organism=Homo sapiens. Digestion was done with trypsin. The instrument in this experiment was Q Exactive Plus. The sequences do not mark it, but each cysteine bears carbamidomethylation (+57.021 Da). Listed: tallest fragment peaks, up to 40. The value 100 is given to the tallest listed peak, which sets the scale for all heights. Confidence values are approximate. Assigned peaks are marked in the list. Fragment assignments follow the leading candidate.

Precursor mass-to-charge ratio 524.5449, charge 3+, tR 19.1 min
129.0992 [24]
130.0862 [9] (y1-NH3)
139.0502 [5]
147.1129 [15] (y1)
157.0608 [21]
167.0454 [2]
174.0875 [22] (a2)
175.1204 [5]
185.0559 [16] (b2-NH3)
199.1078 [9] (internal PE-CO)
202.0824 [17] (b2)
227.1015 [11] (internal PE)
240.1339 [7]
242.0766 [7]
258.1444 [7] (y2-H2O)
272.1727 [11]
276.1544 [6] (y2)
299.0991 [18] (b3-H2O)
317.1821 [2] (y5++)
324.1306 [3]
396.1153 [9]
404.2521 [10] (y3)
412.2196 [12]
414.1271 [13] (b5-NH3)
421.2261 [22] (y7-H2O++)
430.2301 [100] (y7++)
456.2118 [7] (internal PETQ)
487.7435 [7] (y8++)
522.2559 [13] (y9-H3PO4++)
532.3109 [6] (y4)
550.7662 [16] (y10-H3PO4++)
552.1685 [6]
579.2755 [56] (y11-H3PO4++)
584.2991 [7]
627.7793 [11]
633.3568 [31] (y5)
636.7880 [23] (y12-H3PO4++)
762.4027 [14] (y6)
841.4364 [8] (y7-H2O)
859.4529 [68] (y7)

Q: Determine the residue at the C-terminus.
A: Lysine, K.

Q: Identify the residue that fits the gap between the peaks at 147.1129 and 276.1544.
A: The difference is 129.0415, which corresponds to glutamate (E), residue mass 129.0426.

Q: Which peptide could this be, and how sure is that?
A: NSDGGS[Phospho]DPETQKEK (prob. 99%)

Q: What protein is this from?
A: WW domain-binding protein 4 (WBP4, O75554), residues 257 to 270.

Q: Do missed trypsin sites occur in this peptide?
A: 1 altogether: after K12.

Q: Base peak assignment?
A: The peak at m/z 430.2301 is the ion y7++, which here means the last 7 residues (PETQKEK), charge 2+.